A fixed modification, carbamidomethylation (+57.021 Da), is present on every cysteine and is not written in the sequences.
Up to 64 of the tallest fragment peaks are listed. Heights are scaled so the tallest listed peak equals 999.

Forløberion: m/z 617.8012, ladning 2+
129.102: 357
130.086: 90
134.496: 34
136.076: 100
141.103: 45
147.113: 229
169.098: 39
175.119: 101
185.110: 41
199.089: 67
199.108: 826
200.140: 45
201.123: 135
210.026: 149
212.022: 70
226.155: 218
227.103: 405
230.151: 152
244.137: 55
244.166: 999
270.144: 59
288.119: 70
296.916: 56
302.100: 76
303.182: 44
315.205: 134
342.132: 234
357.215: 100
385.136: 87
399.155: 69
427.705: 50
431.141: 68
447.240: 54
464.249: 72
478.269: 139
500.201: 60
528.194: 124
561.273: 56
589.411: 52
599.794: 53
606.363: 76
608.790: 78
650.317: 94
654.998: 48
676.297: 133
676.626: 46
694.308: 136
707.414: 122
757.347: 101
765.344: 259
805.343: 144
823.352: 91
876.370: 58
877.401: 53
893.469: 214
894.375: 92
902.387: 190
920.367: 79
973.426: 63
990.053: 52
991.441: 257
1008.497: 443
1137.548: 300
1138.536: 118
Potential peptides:
#1 PEDGETKYAPK: 0.99
PTMs: none
Formula: C54H83N13O20
Theoretical neutral mass: 1233.5877 Da
Error: +0.1 ppm
Intensity explained: 71%
Bond coverage: 10 of 10
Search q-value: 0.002
Precursor neutral mass: 1233.588 Da
Peptide ends: one end was not made by the enzyme
Order not fixed by the main ion series: none
Peaks accounted for:
129.102: 357 <y1-H2O>
130.086: 90 <y1-NH3>
134.496: 34 <unknown>
136.076: 100 <immonium Y>
141.103: 45 <int AP-CO>
147.113: 229 <y1>
169.098: 39 <int AP>
175.119: 101 <unknown>
185.110: 41 <unknown>
199.089: 67 <unknown>
199.108: 826 <a2>
200.140: 45 <unknown>
201.123: 135 <unknown>
210.026: 149 <unknown>
212.022: 70 <unknown>
226.155: 218 <y2-H2O>
227.103: 405 <b2>
230.151: 152 <int TK>
244.137: 55 <unknown>
244.166: 999 <y2>
270.144: 59 <unknown>
288.119: 70 <int GET>
296.916: 56 <unknown>
302.100: 76 <int EDG>
303.182: 44 <unknown>
315.205: 134 <y3>
342.132: 234 <b3>
357.215: 100 <unknown>
385.136: 87 <unknown>
399.155: 69 <b4>
427.705: 50 <unknown>
431.141: 68 <int EDGE>
447.240: 54 <y8^2>
464.249: 72 <int TKYA>
478.269: 139 <y4>
500.201: 60 <a5>
528.194: 124 <b5>
561.273: 56 <unknown>
589.411: 52 <unknown>
599.794: 53 <unknown>
606.363: 76 <y5>
608.790: 78 <parent-H2O^2>
650.317: 94 <unknown>
654.998: 48 <unknown>
676.297: 133 <unknown>
676.626: 46 <unknown>
694.308: 136 <unknown>
707.414: 122 <y6>
757.347: 101 <b7>
765.344: 259 <unknown>
805.343: 144 <unknown>
823.352: 91 <unknown>
876.370: 58 <unknown>
877.401: 53 <unknown>
893.469: 214 <y8>
894.375: 92 <unknown>
902.387: 190 <b8-H2O>
920.367: 79 <unknown>
973.426: 63 <b9-H2O>
990.053: 52 <unknown>
991.441: 257 <b9>
1008.497: 443 <y9>
1137.548: 300 <y10>
1138.536: 118 <unknown>

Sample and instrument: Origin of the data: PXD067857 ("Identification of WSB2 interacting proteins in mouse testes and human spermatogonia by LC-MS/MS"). The study's record names Homo sapiens and Mus musculus. Conditions of this sample: material: testis lysate; treatment: control IgG pull-down. Digestion of the proteins employed trypsin. Instrument of acquisition: Orbitrap Fusion Lumos. The software merged each recognised isotope cluster into one peak at charge 1.